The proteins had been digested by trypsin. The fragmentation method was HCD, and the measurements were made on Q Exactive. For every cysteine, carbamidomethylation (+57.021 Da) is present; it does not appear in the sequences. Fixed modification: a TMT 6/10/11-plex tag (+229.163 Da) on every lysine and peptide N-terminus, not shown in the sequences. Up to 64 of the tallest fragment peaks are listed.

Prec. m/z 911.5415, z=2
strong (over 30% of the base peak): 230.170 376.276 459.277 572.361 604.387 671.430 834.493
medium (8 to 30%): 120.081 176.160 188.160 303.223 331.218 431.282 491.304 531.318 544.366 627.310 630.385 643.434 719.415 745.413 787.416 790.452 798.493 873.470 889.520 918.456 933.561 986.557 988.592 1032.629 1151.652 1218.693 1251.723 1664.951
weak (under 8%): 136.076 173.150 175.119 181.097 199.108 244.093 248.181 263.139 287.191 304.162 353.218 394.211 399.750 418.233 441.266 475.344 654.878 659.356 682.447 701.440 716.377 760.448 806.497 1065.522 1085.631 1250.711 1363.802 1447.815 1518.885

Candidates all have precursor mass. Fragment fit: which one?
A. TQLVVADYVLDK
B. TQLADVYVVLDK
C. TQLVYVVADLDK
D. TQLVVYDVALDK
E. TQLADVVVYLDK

Candidate C: TQLVYVVADLDK. Per candidate, the matched b and y ions number 11 for A, 9 for B, 18 for C, 13 for D and 9 for E.

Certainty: confident, 99%
Fragment annotation: 136.08 (Imm-Y), 230.17 (cleaved tag), 263.14 (int(VY)), 303.22 (a1), 331.22 (b1), 376.28 (y1), 431.28 (a2), 441.27 (b2-18), 459.28 (b2), 491.30 (y2), 544.37 (a3), 572.36 (b3), 604.39 (y3), 643.43 (a4), 671.43 (b4), 719.42 (y4), 790.45 (y5), 806.50 (a5), 834.49 (b5), 889.52 (y6), 933.56 (b6), 988.59 (y7), 1032.63 (b7), 1151.65 (y8), 1218.69 (b9), 1250.71 (y9), 1251.72 (y9 isotope), 1363.80 (y10)